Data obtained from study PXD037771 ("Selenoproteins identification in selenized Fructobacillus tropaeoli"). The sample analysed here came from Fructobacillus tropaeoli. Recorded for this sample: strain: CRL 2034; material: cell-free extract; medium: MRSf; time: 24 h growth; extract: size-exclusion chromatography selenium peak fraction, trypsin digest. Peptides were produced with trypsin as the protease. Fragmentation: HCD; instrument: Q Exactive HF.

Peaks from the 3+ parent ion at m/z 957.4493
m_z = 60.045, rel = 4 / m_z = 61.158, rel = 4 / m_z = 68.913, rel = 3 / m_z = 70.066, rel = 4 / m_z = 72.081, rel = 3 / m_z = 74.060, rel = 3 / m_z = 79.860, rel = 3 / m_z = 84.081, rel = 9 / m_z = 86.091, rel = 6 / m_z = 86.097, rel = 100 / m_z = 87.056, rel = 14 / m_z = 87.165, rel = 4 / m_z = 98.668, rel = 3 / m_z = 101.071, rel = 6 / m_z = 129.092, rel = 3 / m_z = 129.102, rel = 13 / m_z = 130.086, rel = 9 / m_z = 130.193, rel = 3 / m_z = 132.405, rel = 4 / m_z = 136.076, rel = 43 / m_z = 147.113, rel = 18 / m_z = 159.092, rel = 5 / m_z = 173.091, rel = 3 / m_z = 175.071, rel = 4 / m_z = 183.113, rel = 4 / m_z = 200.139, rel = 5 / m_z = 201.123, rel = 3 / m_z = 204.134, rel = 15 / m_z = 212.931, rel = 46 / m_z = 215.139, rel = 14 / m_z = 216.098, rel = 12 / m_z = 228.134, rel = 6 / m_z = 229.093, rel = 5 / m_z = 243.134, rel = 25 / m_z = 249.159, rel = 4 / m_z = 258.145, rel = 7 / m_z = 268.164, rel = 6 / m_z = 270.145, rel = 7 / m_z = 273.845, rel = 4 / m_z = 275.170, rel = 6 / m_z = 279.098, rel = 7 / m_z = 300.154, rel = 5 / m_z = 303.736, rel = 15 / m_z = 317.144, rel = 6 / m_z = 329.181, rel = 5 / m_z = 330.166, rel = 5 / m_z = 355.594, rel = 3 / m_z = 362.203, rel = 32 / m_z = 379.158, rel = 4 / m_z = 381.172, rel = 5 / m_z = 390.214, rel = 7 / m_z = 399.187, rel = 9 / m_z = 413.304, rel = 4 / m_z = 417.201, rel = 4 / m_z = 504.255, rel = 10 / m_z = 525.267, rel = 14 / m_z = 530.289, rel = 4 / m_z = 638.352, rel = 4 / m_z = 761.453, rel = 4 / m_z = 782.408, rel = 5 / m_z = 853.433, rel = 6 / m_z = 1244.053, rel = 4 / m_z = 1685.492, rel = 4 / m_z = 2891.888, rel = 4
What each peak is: 86.097 (imm L/I), 136.076 (imm Y), 362.203 (y3), 243.134 (b2), 147.113 (y1), 525.267 (y4), 87.056 (imm N), 215.139 (a2), 129.102 (y1-H2O), 216.098 (internal SQ), 84.081 (imm K-NH3), 130.086 (y1-NH3), 399.187 (b4-H2O), 258.145 (y2-NH3), 279.098 (internal YD), 101.071 (imm Q), 853.433 (y8), 228.134 (internal NI), 317.144 (internal SQT), 275.170 (y2), 330.166 (b3), 329.181 (internal LSQ), 200.139 (internal NI-CO), 229.093 (internal NN), 782.408 (y7), 638.352 (y5), 175.071 (internal SS), 379.158 (internal YSQ), 417.201 (b4), 60.045 (imm S), 530.289 (b5), 183.113 (internal SL-H2O), 173.091 (y3-NH3^2), 201.123 (internal SL), 74.060 (y1^2)
Interpretation: LESSLSQTTNIYDSSNNYAGSLYSQK
Reliability: very likely, 90%
Explained intensity: 69%
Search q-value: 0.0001